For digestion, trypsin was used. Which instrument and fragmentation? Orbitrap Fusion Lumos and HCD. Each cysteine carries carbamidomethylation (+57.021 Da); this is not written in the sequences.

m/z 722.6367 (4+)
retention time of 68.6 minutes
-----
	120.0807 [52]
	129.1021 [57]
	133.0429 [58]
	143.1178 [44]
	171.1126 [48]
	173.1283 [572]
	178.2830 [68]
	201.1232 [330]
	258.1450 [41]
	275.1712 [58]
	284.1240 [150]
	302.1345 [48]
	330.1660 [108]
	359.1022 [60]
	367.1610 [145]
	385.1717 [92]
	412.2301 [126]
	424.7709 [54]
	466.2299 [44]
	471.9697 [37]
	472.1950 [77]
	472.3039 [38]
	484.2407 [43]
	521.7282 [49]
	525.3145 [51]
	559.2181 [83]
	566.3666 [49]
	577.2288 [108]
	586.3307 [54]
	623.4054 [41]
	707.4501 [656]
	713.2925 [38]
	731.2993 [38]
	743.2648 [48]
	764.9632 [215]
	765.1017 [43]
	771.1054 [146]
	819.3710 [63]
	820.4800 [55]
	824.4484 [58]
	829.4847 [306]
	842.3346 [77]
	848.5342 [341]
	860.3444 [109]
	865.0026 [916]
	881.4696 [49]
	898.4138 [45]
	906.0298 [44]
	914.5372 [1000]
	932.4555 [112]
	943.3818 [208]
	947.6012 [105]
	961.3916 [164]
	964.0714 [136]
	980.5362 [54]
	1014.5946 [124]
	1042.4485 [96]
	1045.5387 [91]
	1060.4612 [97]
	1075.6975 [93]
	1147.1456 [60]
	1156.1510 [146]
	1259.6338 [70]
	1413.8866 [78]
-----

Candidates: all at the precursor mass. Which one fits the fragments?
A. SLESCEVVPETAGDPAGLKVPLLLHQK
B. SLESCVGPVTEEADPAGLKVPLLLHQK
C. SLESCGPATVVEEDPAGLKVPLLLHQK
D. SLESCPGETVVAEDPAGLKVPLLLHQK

D, SLESCPGETVVAEDPAGLKVPLLLHQK. Matching the b and y ions to the spectrum gives 18 for A, 19 for B, 20 for C and 27 for D.

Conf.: very high, 99%
Assignments:
ion	m/z
y2 +QK	275.1712
y3 +H	412.2301
y4 +L	525.3145
y7 +PLL	848.5342
y7^2	424.7709
y8 +V	947.6012
y9 +K	1075.6975
y11^2 +GL	623.4054
y13 +PA	1413.8866
y13^2	707.4501
y13^3	471.9697
y14^2 +D	764.9632
y15^2 +E	829.4847
y16^2 +A	865.0026
y17^2 +V	914.5372
y18^2 +V	964.0714
y19^2 +T	1014.5946
y22^2 +PGE	1156.1510
y22^3	771.1054
y23^3 +C	824.4484
b2 +SL	201.1232
b3 +E	330.1660
b5 +SC	577.2288
b7 +PG	731.2993
b8 +E	860.3444
b9 +T	961.3916
b10 +V	1060.4612
y1-18	129.1021
y2-17	258.1450
y15-18^2	820.4800
y17-17^2	906.0298
y22-18^2	1147.1456
b5-18	559.2181
b7-18	713.2925
b8-18	842.3346
b9-18	943.3818
b10-18	1042.4485
a2	173.1283
internal VA-28	143.1178
internal VA	171.1126
internal PGE	284.1240
internal PGET	385.1717
internal PGETV	484.2407
internal PAGLKV	566.3666
C(cam) immonium	133.0429
y13^3 isotope	472.3039